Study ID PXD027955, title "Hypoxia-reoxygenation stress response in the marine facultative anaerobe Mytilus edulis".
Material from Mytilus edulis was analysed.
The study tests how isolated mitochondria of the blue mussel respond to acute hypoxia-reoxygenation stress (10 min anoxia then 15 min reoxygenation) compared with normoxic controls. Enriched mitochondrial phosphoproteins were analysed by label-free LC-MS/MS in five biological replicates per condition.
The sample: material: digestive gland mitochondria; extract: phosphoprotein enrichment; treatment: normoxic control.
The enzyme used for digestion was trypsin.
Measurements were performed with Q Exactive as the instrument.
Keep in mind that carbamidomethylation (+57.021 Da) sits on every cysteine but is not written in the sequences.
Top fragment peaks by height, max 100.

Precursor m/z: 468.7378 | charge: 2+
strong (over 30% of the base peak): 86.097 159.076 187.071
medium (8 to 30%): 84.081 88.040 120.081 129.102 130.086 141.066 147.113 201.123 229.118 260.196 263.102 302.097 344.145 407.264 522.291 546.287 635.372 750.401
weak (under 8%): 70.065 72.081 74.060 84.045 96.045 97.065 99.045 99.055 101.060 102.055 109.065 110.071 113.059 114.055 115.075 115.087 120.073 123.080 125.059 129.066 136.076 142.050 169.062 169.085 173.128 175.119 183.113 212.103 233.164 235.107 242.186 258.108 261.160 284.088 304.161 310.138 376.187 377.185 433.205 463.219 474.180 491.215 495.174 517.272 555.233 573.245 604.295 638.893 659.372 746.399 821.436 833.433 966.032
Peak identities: y1 +K = 147.113 | y2 +L = 260.196 | y3 +F = 407.264 | y4 +D = 522.291 | y5 +L = 635.372 | y6 +D = 750.401 | y7 +A = 821.436 | b2 +DA = 187.071 | b3 +D = 302.097 | y1-H2O = 129.102 | y1-NH3 = 130.086 | y2-H2O = 242.186 | b2-H2O = 169.062 | b3-H2O = 284.088 | a1 = 88.040 | a2 = 159.076 | internal DL-CO = 201.123 | internal DL = 229.118 | internal FL-CO = 233.164 | internal DF-CO = 235.107 | internal FL = 261.160 | internal DF = 263.102 | internal DLD = 344.145 | internal LDF = 376.187 | internal DLDF = 491.215 | K-NH3 immonium = 84.081 | L/I immonium = 86.097 | F immonium = 120.081
Candidates:
1) DADLDFLK [0.99]
Mods: none
Chemical formula: C42H65N9O15
Theoretical neutral mass: 935.4600 Da
Mass error: +1.1 ppm
Cleavages seen: 7 of 7
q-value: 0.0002
Neutral mass: 935.461 Da